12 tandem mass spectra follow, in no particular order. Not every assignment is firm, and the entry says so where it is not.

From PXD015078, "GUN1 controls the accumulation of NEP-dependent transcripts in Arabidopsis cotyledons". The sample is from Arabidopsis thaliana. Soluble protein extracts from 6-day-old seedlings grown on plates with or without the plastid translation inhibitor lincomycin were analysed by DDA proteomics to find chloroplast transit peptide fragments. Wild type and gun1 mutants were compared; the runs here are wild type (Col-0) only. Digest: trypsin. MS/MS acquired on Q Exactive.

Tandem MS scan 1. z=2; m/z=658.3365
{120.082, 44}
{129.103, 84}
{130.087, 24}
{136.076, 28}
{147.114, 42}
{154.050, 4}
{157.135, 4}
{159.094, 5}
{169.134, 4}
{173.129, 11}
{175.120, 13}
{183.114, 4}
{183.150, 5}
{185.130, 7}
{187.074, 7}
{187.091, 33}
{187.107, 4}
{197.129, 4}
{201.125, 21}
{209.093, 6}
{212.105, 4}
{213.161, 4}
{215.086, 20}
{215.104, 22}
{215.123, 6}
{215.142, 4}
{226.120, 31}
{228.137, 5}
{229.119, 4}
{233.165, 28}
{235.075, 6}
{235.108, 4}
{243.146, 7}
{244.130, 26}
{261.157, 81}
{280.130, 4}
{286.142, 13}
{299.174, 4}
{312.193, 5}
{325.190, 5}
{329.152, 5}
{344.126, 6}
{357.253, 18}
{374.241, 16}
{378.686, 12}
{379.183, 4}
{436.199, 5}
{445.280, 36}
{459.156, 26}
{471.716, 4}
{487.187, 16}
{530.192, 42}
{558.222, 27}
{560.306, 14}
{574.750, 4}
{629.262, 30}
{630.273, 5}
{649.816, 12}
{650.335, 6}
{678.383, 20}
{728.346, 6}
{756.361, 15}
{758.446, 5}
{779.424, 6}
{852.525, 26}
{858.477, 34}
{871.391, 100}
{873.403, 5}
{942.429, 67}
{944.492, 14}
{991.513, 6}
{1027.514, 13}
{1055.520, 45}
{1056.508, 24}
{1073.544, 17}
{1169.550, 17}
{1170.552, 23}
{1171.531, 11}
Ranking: {"M[Oxidation]IED[Dehydrated]AVVDALNK": "unlikely, 35%", "M[Oxidation]IE[Dehydrated]DAVVDALNK": "unlikely, 30%"}
Peak labels, taking the likeliest candidate: 129.10: y1-H2O, 130.09: y1-NH3, 147.11: y1, 197.13: b2-CH4SO, 243.15: y2-H2O, 244.13: y2-NH3, 261.16: y2, 286.14: int(VDA), 299.17: int(ALN), 374.24: y3, 445.28: y4, 487.19: b4, 558.22: b5, 560.31: y5, 649.82: p-NH3^2, 756.36: b7, 758.45: y7, 871.39: b8, 942.43: b9, 991.51: b10-CH4SO, 1027.51: a10, 1055.52: b10, 1169.55: b11, 1170.55: b11 iso1

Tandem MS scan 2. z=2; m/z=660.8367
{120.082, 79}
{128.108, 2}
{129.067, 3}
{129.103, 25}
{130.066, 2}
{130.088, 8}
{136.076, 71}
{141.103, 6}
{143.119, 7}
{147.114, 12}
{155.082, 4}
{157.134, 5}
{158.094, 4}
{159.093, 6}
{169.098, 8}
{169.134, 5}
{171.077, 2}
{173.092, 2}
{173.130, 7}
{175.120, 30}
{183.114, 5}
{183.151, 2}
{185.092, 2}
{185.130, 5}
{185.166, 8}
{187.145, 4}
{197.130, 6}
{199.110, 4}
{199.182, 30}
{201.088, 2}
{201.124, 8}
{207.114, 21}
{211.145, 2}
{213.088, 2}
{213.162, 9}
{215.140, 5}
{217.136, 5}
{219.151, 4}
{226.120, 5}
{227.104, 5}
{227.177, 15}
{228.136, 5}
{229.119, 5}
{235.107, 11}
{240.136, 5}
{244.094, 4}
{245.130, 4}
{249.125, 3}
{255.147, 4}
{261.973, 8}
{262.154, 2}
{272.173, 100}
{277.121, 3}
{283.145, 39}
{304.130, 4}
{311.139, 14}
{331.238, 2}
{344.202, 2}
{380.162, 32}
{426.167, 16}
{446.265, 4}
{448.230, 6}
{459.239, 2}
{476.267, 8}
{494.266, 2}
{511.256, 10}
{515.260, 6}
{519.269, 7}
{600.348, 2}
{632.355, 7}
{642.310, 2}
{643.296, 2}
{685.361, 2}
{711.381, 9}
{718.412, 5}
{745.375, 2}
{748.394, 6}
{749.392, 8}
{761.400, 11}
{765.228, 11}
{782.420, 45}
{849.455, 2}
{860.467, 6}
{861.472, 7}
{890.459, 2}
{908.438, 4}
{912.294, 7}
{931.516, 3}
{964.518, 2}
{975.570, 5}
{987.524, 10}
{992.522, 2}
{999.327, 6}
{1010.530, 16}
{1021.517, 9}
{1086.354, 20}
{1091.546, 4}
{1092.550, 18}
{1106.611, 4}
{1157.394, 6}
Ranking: {"FYS[Formyl]LPALNDPR": "probable, 85%"}
Monoisotopic mass: 1319.6510 Da | Explained intensity: 49% | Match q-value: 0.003 | Order taken from the database: F1-Y2, A6-D9
Peak labels: 120.08: Imm-F, 136.08: Imm-Y, 141.10: int(PA-CO), 157.13: int(AL-CO), 158.09: y1-NH3, 169.10: int(PA), 175.12: y1, 183.15: int(LP-CO), 185.09: int(DP-CO), 185.13: int(AL), 201.12: int(S[Formyl]L-CO), 211.15: int(LP), 213.09: int(DP), 228.14: int(LN), 229.12: int(S[Formyl]L), 255.15: y2-NH3, 272.17: y2, 283.15: a2, 311.14: b2, 426.17: b3, 511.26: int(PALND), 685.36: y6, 782.42: y7, 992.52: y9-H2O, 1010.53: y9

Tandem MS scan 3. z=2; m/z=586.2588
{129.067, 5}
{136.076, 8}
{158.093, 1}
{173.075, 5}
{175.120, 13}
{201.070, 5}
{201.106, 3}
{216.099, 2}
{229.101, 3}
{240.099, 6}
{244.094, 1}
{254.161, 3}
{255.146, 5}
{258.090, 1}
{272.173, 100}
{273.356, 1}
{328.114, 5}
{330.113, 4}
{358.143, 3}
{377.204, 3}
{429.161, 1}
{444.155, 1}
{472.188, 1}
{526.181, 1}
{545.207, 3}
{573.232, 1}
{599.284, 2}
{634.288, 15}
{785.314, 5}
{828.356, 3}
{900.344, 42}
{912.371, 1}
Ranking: {"M[Oxidation]VE[Dehydrated]NTPDDPR": "likely, 70%", "M[Oxidation]VENT[Dehydrated]PDDPR": "unlikely, 10%"}
Peak labels, taking the likeliest candidate: 158.09: y1-NH3, 175.12: y1, 216.10: int(NT), 229.10: b2-H2O, 254.16: y2-H2O, 255.15: y2-NH3, 272.17: y2, 328.11: int(PDD), 358.14: b3, 429.16: int(TPDD), 472.19: b4, 573.23: b5, 599.28: y5, 785.31: b7, 900.34: b8

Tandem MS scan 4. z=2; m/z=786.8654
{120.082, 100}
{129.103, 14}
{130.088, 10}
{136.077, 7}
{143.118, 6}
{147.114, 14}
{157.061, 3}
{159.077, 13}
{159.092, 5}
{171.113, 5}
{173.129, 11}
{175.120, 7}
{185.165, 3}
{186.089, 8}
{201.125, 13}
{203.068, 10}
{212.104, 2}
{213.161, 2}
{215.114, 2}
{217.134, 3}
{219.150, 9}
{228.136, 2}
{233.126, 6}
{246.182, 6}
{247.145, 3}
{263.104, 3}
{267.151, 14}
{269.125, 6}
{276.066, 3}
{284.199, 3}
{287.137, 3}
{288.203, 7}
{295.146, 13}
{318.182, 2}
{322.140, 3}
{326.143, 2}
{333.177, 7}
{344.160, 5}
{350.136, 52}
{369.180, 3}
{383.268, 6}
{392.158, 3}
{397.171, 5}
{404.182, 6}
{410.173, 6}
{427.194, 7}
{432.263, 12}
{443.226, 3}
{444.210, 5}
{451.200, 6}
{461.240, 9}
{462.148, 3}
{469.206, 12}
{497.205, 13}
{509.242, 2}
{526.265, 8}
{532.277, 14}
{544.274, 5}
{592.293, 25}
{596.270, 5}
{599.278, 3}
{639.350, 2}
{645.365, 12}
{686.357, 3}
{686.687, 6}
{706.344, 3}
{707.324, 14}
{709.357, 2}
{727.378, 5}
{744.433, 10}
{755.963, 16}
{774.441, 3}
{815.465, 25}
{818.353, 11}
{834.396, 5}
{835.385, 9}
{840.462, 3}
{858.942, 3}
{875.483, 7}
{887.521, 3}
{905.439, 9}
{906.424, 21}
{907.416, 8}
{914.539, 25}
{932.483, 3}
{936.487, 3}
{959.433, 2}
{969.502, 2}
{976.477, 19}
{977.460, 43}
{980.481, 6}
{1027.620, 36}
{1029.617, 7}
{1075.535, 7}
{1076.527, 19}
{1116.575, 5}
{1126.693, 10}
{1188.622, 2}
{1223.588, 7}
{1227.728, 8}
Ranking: {"SDFFVAAQN[Deamidated]C[Carbamidomethyl]WVK": "confident, 99%"}
Monoisotopic mass: 1571.7079 Da | Explained intensity: 49% | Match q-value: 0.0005 | Order taken from the database: S1-D2
Peak labels: 120.08: Imm-F, 129.10: y1-H2O, 130.09: y1-NH3, 143.12: int(VA-CO), 147.11: y1, 159.09: Imm-W, 171.11: int(VA), 203.07: b2, 219.15: int(FV-CO), 246.18: y2, 247.15: int(FV), 263.10: int(DF), 267.15: int(FF-CO), 276.07: int(N[Deamidated]C[Carbamidomethyl]), 295.15: int(FF), 318.18: int(FVA), 322.14: a3, 350.14: b3, 410.17: int(DFF), 432.26: y3, 462.15: int(N[Deamidated]C[Carbamidomethyl]W), 497.21: b4, 509.24: int(DFFV), 592.29: y4, 596.27: b5, 707.32: y5, 818.35: y6-NH3, 835.39: y6, 906.42: y7, 977.46: y8, 1076.53: y9, 1223.59: y10

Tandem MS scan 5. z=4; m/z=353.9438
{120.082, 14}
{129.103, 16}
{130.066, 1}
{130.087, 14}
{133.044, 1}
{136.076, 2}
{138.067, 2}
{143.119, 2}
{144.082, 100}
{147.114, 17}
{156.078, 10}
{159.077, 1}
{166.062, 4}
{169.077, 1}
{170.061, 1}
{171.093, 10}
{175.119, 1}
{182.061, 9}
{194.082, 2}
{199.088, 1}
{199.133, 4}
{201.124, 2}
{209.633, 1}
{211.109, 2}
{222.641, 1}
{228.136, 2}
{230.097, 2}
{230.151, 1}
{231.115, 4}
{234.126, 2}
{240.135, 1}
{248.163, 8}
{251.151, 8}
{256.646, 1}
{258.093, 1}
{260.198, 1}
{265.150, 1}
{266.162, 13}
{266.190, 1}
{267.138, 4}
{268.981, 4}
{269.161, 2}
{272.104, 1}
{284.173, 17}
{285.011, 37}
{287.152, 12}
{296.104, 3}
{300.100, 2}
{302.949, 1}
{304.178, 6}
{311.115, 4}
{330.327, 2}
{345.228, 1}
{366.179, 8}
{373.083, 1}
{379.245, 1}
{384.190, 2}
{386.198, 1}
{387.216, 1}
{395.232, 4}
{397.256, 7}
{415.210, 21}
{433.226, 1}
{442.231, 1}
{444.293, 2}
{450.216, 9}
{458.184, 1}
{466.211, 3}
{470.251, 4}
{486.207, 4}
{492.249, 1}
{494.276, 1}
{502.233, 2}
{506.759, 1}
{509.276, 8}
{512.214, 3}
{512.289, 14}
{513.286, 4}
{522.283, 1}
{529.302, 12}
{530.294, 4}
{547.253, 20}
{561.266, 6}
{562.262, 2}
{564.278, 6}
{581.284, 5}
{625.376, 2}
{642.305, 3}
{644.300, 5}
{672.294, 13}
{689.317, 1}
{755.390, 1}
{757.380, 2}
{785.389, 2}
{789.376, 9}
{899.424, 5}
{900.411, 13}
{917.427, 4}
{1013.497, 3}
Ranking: {"VQFRPC[Carbamidomethyl]IDIHK": "confident, 99%"}
Monoisotopic mass: 1411.7394 Da | Explained intensity: 24% | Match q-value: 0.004 | Order taken from the database: V1-Q2, F3-R4
Peak labels: 120.08: Imm-F, 129.10: y1-H2O, 130.09: y1-NH3, 133.04: Imm-C(cam), 147.11: y1, 199.13: y3^2, 211.11: b2-NH3, 228.14: b2, 256.65: y4^2, 266.16: b4^2, 284.17: y2, 304.18: y5-H2O^2, 379.25: y3-H2O, 397.26: y3, 433.23: y7-NH3^2, 442.23: b7-H2O^2, 494.28: y4-H2O, 512.29: y4, 513.29: b4-H2O, 625.38: y5, 785.39: y6

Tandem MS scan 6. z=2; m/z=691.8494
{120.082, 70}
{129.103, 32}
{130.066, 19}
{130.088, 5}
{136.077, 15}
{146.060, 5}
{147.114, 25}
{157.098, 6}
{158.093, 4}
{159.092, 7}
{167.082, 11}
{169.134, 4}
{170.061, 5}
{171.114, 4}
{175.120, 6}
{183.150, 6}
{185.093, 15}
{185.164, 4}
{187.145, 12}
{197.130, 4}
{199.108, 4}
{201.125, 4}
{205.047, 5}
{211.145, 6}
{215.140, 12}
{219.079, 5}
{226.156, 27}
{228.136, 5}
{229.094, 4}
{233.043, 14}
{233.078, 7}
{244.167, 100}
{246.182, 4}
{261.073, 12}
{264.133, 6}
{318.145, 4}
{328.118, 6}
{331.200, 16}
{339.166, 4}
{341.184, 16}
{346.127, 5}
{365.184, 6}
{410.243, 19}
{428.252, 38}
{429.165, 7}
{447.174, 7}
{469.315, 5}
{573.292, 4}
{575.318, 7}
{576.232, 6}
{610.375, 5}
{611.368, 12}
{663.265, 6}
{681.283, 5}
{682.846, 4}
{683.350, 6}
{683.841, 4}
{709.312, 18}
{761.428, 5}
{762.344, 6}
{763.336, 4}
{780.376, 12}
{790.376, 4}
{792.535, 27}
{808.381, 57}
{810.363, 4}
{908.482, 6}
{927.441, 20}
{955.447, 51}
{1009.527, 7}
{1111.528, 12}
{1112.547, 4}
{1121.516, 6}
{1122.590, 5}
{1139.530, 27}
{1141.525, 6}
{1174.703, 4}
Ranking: {"M[Oxidation]MLT[Dehydrated]FSVFPSPK": "possible, 50%", "MM[Oxidation]LT[Dehydrated]FSVFPSPK": "unlikely, 15%"}
Peak labels, taking the likeliest candidate: 120.08: Imm-F, 129.10: y1-H2O, 130.09: y1-NH3, 147.11: y1, 157.10: int(PS-CO), 167.08: int(PS-H2O), 169.13: int(LT[Dehydrated]-CO), 185.09: int(PS), 197.13: int(LT[Dehydrated]), 226.16: y2-H2O, 244.17: y2, 261.07: b2-H2O, 318.15: int(T[Dehydrated]FS), 331.20: y3, 410.24: y4-H2O, 428.25: y4, 575.32: y5, 682.85: p-H2O^2, 683.35: p-H2O^2 iso1, 709.31: b6, 761.43: y7, 790.38: b7-H2O, 808.38: b7, 908.48: y8, 955.45: b8, 1121.52: b10-H2O, 1139.53: b10

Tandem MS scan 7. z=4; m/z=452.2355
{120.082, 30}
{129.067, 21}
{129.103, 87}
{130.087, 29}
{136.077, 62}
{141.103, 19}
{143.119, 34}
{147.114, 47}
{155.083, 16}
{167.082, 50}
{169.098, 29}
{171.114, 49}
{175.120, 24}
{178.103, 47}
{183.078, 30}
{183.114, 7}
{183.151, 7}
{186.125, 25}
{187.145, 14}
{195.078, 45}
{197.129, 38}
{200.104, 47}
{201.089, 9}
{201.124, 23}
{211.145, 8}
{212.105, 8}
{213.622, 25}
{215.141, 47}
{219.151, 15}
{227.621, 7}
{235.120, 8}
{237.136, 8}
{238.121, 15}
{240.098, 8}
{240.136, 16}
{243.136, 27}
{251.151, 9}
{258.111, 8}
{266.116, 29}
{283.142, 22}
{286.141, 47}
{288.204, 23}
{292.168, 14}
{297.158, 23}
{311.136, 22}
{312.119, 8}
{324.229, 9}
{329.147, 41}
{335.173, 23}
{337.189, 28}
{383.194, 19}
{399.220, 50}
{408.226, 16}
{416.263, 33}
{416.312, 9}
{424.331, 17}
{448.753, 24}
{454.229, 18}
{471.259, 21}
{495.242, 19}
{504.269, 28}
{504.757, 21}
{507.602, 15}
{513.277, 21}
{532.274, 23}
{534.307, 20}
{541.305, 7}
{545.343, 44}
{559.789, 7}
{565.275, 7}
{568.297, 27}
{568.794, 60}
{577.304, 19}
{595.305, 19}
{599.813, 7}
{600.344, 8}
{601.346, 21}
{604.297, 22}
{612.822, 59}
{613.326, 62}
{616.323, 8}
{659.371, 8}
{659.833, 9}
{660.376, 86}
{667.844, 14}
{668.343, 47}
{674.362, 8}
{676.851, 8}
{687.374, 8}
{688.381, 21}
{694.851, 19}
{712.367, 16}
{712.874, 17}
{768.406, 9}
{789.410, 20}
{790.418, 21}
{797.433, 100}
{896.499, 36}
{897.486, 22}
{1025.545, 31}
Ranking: {"VAS[Formyl]PAQAQEVHDELRK": "likely, 80%", "[Formyl]-VASPAQAQEVHDELRK": "unlikely, 5%"}
Peak labels, taking the likeliest candidate: 129.10: y1-H2O, 130.09: y1-NH3, 143.12: a2, 147.11: y1, 171.11: b2, 286.14: b3, 297.16: int(PAQ), 311.14: int(AQE-H2O), 329.15: int(AQE), 383.19: b4, 399.22: y6^2, 448.75: y7^2, 454.23: b5, 504.27: y8-H2O^2, 504.76: y8-NH3^2, 507.60: y13^3, 513.28: y8^2, 545.34: y4, 565.28: b11-NH3^2, 568.30: y9-H2O^2, 568.79: y9-NH3^2, 577.30: y9^2, 612.82: y10^2, 613.33: y10^2 iso1, 660.38: y5, 667.84: y11-H2O^2, 668.34: y11-NH3^2, 676.85: y11^2, 712.37: y12^2, 712.87: y12^2 iso1, 797.43: y6, 896.50: y7, 1025.55: y8

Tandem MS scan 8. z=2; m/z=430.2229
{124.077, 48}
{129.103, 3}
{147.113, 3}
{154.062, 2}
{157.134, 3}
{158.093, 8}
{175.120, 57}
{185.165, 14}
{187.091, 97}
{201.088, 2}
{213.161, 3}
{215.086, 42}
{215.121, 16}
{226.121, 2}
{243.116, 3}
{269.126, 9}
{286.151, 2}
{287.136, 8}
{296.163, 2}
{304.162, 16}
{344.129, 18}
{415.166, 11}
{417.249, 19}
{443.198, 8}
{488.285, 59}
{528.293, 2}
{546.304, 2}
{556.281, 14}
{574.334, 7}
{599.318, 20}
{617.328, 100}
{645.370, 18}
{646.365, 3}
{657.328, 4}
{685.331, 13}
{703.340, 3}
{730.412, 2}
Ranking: no confident match

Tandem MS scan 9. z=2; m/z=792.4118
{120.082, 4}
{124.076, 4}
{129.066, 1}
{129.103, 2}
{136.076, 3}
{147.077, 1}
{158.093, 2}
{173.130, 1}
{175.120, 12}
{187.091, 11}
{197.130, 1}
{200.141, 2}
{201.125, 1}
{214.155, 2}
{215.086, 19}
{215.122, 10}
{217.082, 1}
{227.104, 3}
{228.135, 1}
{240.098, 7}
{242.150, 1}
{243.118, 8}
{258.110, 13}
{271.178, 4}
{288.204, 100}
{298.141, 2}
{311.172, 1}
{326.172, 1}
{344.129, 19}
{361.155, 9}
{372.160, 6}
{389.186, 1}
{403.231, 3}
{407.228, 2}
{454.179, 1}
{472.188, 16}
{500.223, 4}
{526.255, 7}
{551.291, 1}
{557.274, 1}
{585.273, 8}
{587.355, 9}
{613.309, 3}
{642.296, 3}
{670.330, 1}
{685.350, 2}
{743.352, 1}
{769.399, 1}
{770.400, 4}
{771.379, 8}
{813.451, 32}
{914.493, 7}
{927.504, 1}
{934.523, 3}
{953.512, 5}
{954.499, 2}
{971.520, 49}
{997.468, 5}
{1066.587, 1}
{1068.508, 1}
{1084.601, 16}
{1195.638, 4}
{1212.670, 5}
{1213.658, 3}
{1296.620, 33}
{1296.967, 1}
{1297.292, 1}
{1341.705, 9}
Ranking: no reliable match

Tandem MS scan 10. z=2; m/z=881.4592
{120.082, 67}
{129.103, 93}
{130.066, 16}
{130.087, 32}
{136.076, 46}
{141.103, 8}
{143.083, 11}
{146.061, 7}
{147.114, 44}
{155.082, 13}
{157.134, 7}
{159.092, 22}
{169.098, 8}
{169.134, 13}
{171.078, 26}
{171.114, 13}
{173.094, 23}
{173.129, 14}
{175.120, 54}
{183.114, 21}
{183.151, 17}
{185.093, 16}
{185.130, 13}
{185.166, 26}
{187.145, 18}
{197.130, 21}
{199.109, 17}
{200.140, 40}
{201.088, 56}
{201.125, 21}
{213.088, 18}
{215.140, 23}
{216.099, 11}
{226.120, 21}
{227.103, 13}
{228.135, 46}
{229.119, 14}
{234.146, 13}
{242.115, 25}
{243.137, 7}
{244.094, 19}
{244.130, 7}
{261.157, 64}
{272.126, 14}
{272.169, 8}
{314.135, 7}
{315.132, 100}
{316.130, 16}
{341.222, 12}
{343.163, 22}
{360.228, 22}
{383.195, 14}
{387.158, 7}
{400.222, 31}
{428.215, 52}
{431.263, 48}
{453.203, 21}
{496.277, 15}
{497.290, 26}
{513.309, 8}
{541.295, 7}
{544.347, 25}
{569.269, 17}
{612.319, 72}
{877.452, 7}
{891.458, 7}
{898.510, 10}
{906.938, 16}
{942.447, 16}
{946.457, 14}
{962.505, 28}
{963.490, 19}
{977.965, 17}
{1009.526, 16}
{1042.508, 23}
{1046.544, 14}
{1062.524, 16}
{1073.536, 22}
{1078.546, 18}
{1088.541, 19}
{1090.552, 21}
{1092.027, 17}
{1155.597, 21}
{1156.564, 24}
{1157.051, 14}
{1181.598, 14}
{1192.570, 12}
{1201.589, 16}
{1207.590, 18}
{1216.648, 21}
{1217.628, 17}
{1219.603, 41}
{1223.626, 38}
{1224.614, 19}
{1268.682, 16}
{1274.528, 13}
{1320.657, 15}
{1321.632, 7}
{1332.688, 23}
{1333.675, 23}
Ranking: {"AENLLEQGDM[Oxidation]VLAVNK picked at isotope +2": "confident, 99%"}
Monoisotopic mass: 1758.8822 Da | Explained intensity: 35% | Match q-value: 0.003 | Order taken from the database: A1-E2, G8-V11
Peak labels: 129.10: y1-H2O, 130.09: y1-NH3, 147.11: y1, 173.09: a2, 201.09: b2, 244.13: y2-NH3, 261.16: y2, 315.13: b3, 341.22: int(NLL), 360.23: y3, 400.22: a4, 428.22: b4, 431.26: y4, 513.31: a5, 541.30: b5, 544.35: y5, 962.51: y9, 1073.54: y10-NH3, 1090.55: y10, 1201.59: y11-H2O, 1219.60: y11, 1268.68: y12-CH4SO, 1332.69: y12

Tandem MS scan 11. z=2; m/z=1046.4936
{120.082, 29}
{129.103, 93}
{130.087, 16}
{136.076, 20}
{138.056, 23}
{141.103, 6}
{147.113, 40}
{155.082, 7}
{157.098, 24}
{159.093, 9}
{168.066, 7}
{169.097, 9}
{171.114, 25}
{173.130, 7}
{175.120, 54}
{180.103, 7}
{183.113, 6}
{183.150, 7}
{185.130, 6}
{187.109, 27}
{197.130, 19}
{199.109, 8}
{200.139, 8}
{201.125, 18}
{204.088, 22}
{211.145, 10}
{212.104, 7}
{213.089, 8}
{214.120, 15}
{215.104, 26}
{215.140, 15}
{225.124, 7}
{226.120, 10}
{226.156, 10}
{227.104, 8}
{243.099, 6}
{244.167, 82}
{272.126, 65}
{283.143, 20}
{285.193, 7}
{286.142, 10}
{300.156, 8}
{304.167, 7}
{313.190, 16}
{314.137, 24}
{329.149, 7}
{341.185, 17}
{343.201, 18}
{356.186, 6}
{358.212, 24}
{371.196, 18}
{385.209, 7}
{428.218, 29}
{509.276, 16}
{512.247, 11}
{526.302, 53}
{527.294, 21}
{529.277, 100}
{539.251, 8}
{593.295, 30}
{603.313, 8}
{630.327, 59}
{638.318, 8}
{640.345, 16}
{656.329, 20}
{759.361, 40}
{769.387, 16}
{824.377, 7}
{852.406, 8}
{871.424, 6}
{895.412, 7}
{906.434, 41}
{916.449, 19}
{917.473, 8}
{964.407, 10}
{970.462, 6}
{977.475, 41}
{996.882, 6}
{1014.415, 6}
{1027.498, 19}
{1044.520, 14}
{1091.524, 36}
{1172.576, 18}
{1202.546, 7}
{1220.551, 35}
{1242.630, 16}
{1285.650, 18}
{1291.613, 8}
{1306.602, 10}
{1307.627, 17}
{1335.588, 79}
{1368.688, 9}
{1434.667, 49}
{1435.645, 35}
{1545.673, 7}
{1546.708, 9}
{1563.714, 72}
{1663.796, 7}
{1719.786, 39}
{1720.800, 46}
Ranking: {"DVGVGVEVDENAFETPQER picked at isotope +2": "confident, 99%"}
Monoisotopic mass: 2088.9600 Da | Explained intensity: 58% | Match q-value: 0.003 | Order taken from the database: D1-V2, P16-Q17
Peak labels: 120.08: Imm-F, 129.10: int(VG-CO), 157.10: int(VG), 171.11: int(TP-CO), 175.12: y1, 187.11: a2, 199.11: int(TP), 214.12: int(GVG), 215.10: b2, 226.12: int(PQ), 272.13: b3, 286.14: int(GVE), 304.17: y2, 313.19: int(VGVG), 343.20: a4, 371.20: b4, 385.21: int(VGVE), 428.22: b5, 509.28: b6-H2O, 512.25: y4-NH3, 527.29: b6, 529.28: y4, 630.33: y5, 638.32: b7-H2O, 656.33: b7, 759.36: y6, 852.41: b9-H2O, 906.43: y7, 977.48: y8, 1091.52: y9, 1202.55: y10-H2O, 1220.55: y10, 1335.59: y11, 1434.67: y12, 1545.67: y13-H2O, 1563.71: y13, 1719.79: y15, 1720.80: y15 iso1

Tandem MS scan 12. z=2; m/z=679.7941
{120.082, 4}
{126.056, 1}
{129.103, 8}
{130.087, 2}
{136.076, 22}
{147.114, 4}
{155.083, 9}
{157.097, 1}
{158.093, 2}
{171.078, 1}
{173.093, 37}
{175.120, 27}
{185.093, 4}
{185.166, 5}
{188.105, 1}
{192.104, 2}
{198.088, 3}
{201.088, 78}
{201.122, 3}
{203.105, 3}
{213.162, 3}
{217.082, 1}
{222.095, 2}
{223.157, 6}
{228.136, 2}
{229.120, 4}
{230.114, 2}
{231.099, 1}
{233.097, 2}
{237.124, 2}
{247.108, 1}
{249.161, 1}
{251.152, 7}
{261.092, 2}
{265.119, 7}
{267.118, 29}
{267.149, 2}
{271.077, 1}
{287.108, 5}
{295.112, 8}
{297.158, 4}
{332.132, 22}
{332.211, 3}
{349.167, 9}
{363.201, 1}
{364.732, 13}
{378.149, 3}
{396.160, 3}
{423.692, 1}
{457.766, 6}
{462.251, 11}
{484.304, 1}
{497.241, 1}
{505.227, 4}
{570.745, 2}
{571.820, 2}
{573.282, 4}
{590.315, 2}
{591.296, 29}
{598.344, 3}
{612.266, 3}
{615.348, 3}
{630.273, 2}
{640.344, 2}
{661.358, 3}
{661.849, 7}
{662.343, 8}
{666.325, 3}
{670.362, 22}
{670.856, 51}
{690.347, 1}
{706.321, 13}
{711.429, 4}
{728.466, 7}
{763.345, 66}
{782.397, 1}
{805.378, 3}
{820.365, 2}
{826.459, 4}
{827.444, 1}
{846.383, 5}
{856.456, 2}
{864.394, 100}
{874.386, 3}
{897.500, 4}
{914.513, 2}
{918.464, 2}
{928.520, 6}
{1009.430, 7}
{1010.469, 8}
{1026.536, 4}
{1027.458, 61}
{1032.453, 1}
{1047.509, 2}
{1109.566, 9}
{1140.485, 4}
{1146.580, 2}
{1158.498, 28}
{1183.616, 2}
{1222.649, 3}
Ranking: {"AEMYTGDEIC[Propionamide]R": "probable, 90%"}
Monoisotopic mass: 1357.5642 Da | Explained intensity: 65% | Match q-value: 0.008 | Order taken from the database: A1-E2
Peak labels: 136.08: Imm-Y, 158.09: y1-NH3, 173.09: a2, 175.12: y1, 201.09: b2, 233.10: int(EM-CO), 237.12: int(YT-CO), 247.11: int(YT-H2O), 261.09: int(EM), 265.12: int(YT), 267.12: int(MY-CO), 295.11: int(MY), 332.13: b3, 349.17: y2, 378.15: int(MYT-H2O), 396.16: int(MYT), 423.69: y7-H2O^2, 462.25: y3, 505.23: y8-H2O^2, 570.75: y9-H2O^2, 573.28: y4-H2O, 591.30: y4, 706.32: y5, 763.35: y6, 846.38: y7-H2O, 864.39: y7, 1027.46: y8, 1140.49: y9-H2O, 1158.50: y9